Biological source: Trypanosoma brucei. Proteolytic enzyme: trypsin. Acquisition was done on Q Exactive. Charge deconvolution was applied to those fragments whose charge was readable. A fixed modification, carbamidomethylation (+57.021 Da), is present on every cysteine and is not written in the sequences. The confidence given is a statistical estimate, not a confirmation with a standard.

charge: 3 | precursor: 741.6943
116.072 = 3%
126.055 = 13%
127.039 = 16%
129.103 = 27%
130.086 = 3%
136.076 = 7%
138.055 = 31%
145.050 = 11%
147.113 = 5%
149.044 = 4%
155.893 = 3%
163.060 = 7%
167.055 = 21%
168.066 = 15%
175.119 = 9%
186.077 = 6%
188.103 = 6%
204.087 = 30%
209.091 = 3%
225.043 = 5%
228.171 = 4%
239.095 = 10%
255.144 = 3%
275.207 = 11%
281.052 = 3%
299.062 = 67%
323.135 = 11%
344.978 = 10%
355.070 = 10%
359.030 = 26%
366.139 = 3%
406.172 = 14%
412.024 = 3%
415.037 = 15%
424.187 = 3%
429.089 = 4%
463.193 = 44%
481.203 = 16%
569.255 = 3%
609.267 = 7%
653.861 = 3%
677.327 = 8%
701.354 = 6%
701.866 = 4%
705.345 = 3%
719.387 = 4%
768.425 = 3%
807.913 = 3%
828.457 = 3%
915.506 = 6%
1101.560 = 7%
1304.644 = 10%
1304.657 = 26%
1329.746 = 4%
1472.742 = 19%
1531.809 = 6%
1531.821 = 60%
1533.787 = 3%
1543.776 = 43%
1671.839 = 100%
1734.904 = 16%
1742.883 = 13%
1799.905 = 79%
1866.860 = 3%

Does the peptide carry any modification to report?
Yes. To be listed: cyclisation to pyroglutamate on the N-terminus.

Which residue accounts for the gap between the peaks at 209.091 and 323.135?
A difference of 114.044 is observed; it matches asparagine (N), residue mass 114.043.

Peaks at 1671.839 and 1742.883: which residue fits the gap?
Here the gap is 71.044, a match for alanine (A) with its residue mass of 71.037.

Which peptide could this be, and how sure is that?
[Gln->pyro-Glu]-QPNTGAGAAAGSAAEASGQRPDKK (prob. 0.99)

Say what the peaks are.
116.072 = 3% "unassigned"
126.055 = 13% "unassigned"
127.039 = 16% "unassigned"
129.103 = 27% "y1-H2O"
130.086 = 3% "y1-NH3"
136.076 = 7% "unassigned"
138.055 = 31% "unassigned"
145.050 = 11% "unassigned"
147.113 = 5% "y1"
149.044 = 4% "unassigned"
155.893 = 3% "unassigned"
163.060 = 7% "unassigned"
167.055 = 21% "unassigned"
168.066 = 15% "unassigned"
175.119 = 9% "unassigned"
186.077 = 6% "unassigned"
188.103 = 6% "unassigned"
204.087 = 30% "unassigned"
209.091 = 3% "b2"
225.043 = 5% "unassigned"
228.171 = 4% "unassigned"
239.095 = 10% "unassigned"
255.144 = 3% "unassigned"
275.207 = 11% "y2"
281.052 = 3% "unassigned"
299.062 = 67% "unassigned"
323.135 = 11% "b3"
344.978 = 10% "unassigned"
355.070 = 10% "unassigned"
359.030 = 26% "unassigned"
366.139 = 3% "unassigned"
406.172 = 14% "b4-H2O"
412.024 = 3% "unassigned"
415.037 = 15% "unassigned"
424.187 = 3% "b4"
429.089 = 4% "unassigned"
463.193 = 44% "b5-H2O"
481.203 = 16% "b5"
569.255 = 3% "unassigned"
609.267 = 7% "b7"
653.861 = 3% "unassigned"
677.327 = 8% "unassigned"
701.354 = 6% "y14²⁺"
701.866 = 4% "unassigned"
705.345 = 3% "unassigned"
719.387 = 4% "unassigned"
768.425 = 3% "unassigned"
807.913 = 3% "y17²⁺"
828.457 = 3% "y7"
915.506 = 6% "y8"
1101.560 = 7% "unassigned"
1304.644 = 10% "unassigned"
1304.657 = 26% "unassigned"
1329.746 = 4% "unassigned"
1472.742 = 19% "y15"
1531.809 = 6% "unassigned"
1531.821 = 60% "unassigned"
1533.787 = 3% "unassigned"
1543.776 = 43% "y16"
1671.839 = 100% "y18"
1734.904 = 16% "unassigned"
1742.883 = 13% "y19"
1799.905 = 79% "y20"
1866.860 = 3% "unassigned"

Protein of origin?
N-acetyltransferase subunit ARD1 (Tb11.02.2110, Q385W4), residues 170 to 193.